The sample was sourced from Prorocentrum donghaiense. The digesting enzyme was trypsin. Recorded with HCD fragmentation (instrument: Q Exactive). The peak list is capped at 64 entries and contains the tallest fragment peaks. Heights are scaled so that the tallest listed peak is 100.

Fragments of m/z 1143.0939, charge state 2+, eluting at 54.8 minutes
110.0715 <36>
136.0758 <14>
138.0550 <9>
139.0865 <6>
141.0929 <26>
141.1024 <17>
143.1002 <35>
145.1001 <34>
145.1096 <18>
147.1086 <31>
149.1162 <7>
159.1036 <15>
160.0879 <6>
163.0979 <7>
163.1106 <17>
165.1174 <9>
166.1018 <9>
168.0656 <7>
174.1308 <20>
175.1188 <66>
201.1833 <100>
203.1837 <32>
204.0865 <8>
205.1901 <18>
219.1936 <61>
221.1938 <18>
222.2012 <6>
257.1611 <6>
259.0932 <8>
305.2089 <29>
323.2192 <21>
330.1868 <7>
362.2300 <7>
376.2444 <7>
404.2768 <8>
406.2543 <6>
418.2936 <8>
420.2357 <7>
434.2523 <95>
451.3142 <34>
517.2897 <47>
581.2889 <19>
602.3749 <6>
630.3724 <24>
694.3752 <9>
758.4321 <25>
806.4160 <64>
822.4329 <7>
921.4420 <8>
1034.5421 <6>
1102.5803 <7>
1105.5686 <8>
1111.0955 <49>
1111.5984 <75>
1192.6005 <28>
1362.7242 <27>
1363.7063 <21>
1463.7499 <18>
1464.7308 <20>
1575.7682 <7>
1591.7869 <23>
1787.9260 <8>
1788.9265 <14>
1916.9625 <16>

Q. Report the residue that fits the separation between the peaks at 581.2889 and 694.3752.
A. Observed difference: 113.0863. Matching residue: leucine or isoleucine (L/I). Residue mass: 113.0841.

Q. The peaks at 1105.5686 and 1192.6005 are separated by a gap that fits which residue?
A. Gap: 87.0319 | Match: serine (S) | Residue mass: 87.0320

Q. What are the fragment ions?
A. y1 at 175.1188, y7 at 806.4160, y8 at 921.4420, y9 at 1034.5421, y10 at 1105.5686, y11 at 1192.6005, y13 at 1362.7242, y14 at 1463.7499, y15 at 1591.7869, b1 at 434.2523, b2 at 581.2889, b3 at 694.3752, b4 at 822.4329, y2-NH3 at 257.1611, y17-CH4SO at 1787.9260, b2-CH4SO at 517.2897, b3-CH4SO at 630.3724, b4-CH4SO at 758.4321, a1 at 406.2543, prec-CH4SO 2+ at 1111.0955, prec-CH4SO 2+ M+1 at 1111.5984, y17-CH4SO M+1 at 1788.9265

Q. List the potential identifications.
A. {"(itraq8)-EM(ox)IQTGISAIDTMNSVVR": "99%"}

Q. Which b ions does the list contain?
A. b1, b2, b3 and b4.

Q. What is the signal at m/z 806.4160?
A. What appears at m/z 806.4160 is y7, namely the last 7 residues (TMNSVVR), charge 1+.

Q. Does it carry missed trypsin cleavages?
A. Count: 0.

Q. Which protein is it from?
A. Vacuolar proton pump subunit B (PCOR1329_LOCUS48247, A0ABN9UG30, Prorocentrum cordatum), residues 164 to 181 (other genes whose proteins hold it: 1).